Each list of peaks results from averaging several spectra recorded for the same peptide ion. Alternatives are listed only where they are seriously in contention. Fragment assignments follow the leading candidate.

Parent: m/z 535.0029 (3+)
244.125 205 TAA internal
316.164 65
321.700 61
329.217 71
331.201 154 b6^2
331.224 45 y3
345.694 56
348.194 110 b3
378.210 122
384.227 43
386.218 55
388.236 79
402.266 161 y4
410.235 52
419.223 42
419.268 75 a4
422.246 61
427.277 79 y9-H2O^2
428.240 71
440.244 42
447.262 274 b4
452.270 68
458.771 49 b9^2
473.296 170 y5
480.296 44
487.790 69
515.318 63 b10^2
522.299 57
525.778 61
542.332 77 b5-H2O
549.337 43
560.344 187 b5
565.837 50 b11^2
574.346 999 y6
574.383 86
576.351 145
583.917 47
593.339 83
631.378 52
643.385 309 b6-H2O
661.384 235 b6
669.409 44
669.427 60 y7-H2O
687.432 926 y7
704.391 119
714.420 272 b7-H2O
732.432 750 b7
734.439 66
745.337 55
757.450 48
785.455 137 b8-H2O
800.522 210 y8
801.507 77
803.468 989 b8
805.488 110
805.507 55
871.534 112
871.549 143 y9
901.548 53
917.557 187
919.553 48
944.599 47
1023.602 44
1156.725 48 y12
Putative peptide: PLHVLTAAILTAALAK (0.99)
Formula: C75H131N19O19

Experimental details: Origin (species): Zea mays. Fragmentation technique: CID.